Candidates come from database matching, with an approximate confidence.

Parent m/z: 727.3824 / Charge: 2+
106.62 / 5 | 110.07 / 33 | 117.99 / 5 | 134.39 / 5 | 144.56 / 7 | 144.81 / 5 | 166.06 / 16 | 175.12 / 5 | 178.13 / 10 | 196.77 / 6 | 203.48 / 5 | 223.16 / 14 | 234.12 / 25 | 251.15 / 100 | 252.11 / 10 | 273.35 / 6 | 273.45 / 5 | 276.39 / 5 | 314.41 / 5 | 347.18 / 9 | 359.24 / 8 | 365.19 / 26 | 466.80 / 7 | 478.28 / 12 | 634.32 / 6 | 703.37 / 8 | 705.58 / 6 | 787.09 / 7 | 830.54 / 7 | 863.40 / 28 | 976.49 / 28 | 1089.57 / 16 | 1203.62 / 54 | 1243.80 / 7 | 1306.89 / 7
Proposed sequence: LHNIIC[+57.0215]TNELAR
Chance of being right: 99%
Competing matches: none
Mods: carbamidomethylation on C6
Elemental formula: C61H104N20O19S
Calculated monoisotopic mass: 1452.7507 Da
Intensity explained: 69%
Backbone bonds with an ion: 7 of 11
Precursor neutral mass: 1452.750 Da
Residues whose order the peaks leave open: L1-H2, T7-E9, L10-A11
Fragment matches:
110.07 → imm H
175.12 → y1
223.16 → a2
251.15 → b2
252.11 → internal-HN
347.18 → b3-H2O
359.24 → y3
365.19 → b3
478.28 → b4
703.37 → y6
863.40 → y7
976.49 → y8
1089.57 → y9
1203.62 → y10

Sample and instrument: Sample from Dicentrarchus labrax. Protein digestion was performed with trypsin. Instrument = Q Exactive.